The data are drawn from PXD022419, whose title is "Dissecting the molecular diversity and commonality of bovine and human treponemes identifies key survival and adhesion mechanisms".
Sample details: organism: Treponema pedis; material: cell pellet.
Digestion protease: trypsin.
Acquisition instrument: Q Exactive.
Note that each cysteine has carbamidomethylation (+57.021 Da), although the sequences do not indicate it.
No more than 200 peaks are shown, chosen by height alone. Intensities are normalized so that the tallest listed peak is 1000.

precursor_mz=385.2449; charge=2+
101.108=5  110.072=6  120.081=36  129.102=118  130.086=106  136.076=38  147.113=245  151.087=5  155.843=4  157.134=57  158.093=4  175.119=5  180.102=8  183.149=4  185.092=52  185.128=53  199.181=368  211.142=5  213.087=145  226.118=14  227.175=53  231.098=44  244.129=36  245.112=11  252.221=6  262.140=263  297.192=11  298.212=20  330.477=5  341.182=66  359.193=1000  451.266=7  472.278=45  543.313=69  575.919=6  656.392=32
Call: IIAIPDK
ID confidence: confident, 99%
Modified residues: none
Formula: C36H64N8O10
Mass error: +0.9 ppm
Explained intensity: 93%
Cleavages seen: 6 of 6
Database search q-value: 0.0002
Protein match: Metallo-beta-lactamase (TPE_2658, S5ZXD2)
Precursor neutral mass: 768.475 Da
Interpreted peaks: 101.108 (K immonium) | 129.102 (y1-H2O) | 130.086 (y1-NH3) | 147.113 (y1) | 157.134 (internal IA-CO) | 183.149 (internal IP-CO) | 185.092 (internal PD-CO) | 185.128 (internal IA) | 199.181 (a2) | 211.142 (internal IP) | 213.087 (internal PD) | 227.175 (b2) | 244.129 (y2-H2O) | 245.112 (y2-NH3) | 262.140 (y2) | 298.212 (b3) | 341.182 (y3-H2O) | 359.193 (y3) | 472.278 (y4) | 543.313 (y5) | 656.392 (y6)